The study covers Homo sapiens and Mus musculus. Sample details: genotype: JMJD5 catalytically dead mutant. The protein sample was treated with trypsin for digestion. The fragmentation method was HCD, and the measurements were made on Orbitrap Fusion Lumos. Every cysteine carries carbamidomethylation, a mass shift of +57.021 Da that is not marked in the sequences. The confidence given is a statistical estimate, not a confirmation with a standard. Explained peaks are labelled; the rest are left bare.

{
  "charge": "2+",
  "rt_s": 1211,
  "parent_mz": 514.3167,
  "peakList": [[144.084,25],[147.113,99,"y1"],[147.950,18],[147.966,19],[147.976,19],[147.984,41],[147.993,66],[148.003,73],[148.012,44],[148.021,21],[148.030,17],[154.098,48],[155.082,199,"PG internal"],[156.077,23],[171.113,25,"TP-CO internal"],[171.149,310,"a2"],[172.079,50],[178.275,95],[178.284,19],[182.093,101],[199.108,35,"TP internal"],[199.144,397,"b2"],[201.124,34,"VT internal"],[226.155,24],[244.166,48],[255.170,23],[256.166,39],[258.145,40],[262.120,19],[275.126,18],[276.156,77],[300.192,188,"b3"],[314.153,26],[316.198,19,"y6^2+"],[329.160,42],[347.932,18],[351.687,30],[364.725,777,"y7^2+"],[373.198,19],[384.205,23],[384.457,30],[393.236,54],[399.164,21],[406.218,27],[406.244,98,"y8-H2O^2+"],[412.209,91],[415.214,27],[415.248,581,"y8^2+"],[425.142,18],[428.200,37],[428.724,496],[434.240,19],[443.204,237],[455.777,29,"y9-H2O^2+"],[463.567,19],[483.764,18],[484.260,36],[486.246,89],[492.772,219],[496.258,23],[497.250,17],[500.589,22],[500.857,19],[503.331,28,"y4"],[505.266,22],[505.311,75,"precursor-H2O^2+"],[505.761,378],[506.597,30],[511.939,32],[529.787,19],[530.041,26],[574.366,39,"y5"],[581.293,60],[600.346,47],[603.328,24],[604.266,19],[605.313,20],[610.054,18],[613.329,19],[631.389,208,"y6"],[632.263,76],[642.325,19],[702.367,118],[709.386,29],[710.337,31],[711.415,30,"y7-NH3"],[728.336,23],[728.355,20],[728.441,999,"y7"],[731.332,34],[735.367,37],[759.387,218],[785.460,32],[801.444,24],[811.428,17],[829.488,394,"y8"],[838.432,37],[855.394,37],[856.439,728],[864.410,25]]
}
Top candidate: VVTPGASRLK - very strong
Modifications: none
Formula: C45H82N14O13
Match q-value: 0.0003
Measured neutral mass: 1026.619 Da
Order not fixed by the main ion series: S7-L9